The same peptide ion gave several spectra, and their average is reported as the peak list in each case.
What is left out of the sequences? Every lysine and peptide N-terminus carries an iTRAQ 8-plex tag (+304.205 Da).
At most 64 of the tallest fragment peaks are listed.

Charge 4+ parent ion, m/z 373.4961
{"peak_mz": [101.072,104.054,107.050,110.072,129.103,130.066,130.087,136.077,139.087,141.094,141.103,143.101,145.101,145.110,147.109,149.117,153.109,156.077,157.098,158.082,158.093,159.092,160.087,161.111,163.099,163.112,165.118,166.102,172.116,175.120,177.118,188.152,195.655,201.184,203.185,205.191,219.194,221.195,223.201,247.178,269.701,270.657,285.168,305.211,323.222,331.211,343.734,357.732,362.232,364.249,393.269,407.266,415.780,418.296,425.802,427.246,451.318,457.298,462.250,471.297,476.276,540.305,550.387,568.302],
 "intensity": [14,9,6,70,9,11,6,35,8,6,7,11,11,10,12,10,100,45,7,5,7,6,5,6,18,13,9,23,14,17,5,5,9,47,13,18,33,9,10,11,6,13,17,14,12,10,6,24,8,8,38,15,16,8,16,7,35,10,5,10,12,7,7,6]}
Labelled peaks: y1 +K = 451.318, y2 +V = 550.387, b4 2+ = 357.732, b5 2+ +V = 407.266, b6 2+ +Q = 471.297, y3-NH3 2+ = 331.211, Imm-Q = 101.072, whole tag = 305.211
Best hit: VRPGVQVK [good, 90%]
Matched intensity: 13%
Protein: Multidrug efflux pump subunit AcrA (acrA, P0AE06)
Location: 367-374
Protein's organism: Escherichia coli
Residues the ladder does not order: V1-G4

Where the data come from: Organism of origin: Escherichia coli. Fragmentation method: HCD.